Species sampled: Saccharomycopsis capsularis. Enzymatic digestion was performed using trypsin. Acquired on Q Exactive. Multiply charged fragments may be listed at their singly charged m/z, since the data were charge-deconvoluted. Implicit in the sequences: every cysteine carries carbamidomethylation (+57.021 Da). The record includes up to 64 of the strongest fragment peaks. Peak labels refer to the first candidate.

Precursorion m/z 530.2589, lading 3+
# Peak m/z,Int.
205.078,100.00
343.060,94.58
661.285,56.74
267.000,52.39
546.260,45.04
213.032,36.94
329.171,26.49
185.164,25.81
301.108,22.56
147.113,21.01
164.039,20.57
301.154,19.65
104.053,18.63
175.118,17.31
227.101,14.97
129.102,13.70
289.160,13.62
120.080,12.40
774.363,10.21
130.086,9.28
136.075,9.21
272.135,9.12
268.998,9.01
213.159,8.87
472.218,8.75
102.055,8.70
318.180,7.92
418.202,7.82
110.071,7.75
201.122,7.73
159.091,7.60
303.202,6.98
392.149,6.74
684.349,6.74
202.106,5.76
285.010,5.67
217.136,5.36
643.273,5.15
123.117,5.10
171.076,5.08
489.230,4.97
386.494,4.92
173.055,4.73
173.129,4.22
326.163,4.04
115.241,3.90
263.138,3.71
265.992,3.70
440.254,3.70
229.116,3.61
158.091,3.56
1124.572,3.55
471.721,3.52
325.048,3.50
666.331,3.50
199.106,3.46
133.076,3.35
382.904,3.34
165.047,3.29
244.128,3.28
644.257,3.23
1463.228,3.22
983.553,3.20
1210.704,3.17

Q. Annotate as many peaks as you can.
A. Imm-E 102.055, Imm-M 104.053, y1-NH3 158.091, y1 175.118, a2 185.164, b2 213.159, y2-NH3 272.135, y2 289.160, y3 418.202, y5 546.260, y6-H2O 643.273, y6-NH3 644.257, y6 661.285, b7 684.349, y7 774.363

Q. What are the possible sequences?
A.
- VLGTSPEMIDGAENR	99%

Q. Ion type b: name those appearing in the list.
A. b2 and b7.

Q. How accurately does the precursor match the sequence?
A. Taking 530.2594 as the calculated m/z, the error equals -0.9 ppm.